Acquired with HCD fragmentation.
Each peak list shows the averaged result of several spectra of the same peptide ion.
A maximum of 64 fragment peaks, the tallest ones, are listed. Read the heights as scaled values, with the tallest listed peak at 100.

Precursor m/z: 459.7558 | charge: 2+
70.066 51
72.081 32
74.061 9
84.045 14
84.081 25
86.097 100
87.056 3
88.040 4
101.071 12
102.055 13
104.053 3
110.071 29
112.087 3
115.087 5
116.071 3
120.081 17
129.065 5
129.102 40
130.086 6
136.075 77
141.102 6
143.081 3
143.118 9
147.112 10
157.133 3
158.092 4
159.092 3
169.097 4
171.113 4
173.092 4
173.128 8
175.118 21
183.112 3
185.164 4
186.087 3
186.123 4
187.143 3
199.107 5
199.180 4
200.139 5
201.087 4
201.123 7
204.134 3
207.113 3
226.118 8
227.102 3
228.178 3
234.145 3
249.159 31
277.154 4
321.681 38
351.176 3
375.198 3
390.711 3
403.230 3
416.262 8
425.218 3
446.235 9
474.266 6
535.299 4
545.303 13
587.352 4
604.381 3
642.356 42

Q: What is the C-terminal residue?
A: R (arginine).

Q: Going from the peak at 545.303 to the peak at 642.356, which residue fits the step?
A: The residue mass of proline (P) is 97.053, which matches the gap of 97.053.

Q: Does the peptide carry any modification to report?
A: None.

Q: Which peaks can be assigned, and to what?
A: immonium P = 70.066; immonium E-H2O = 84.045; immonium L/I = 86.097; immonium Q = 101.071; immonium E = 102.055; immonium R-NH3 = 112.087; immonium Y = 136.075; y1-NH3+ = 158.092; y1+ = 175.118; internal PE-CO = 199.107; internal PE = 227.102; a2+ = 249.159; b2+ = 277.154; y5++ = 321.681; y3+ = 416.262; y4+ = 545.303; y5+ = 642.356

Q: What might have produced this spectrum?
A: LYPEQLR
Posterior probability: 0.99

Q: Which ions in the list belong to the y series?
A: y1, y3, y4 and y5.

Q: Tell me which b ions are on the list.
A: b2.